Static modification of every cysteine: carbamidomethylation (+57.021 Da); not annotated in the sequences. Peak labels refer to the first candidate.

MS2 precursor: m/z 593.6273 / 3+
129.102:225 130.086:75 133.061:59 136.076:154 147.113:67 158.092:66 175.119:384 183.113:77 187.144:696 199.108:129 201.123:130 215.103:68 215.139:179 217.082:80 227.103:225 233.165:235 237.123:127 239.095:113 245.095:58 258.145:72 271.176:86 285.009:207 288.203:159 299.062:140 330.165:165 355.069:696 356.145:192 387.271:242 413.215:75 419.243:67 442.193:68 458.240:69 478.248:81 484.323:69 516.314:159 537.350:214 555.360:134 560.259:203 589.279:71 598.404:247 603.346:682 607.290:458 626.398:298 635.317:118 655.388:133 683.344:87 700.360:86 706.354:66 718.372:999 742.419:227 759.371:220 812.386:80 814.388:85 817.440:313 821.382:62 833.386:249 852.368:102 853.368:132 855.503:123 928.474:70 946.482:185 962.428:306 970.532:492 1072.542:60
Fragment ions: 175.119 is y1 +R, 288.203 is y2 +L, 387.271 is y3 +V, 516.314 is y4 +E, 603.346 is y5 +S, 718.372 is y6 +D, 817.440 is y7 +V, 946.482 is y8 +E, 478.248 is b4, 607.290 is b5 +E, 833.386 is b7 +PE, 962.428 is b8 +E, 158.092 is y1-NH3, 271.176 is y2-NH3, 700.360 is y6-H2O, 928.474 is y8-H2O, 589.279 is b5-H2O, 356.145 is EPE internal
Peptide call: KFAMEPEEVDSEVLR (confidence 99%)
PTMs: none | Monoisotopic mass: 1777.8557 Da | Protein: Protein disulfide-isomerase A4 (PDIA4, E6ZII6) | Organism: Dicentrarchus labrax | Precursor neutral mass: 1777.860 Da | Residues whose order the peaks leave open: K1-M4, P6-E7

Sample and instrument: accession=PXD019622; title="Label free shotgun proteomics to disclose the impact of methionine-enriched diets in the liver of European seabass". The origin of the sample is Dicentrarchus labrax. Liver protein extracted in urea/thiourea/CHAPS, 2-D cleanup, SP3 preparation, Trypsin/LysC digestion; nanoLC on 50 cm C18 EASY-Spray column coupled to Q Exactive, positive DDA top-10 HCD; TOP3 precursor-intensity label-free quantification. Recorded for this sample: material: liver; time: 85 days of feeding. For digestion, trypsin was used. Data were collected on Q Exactive.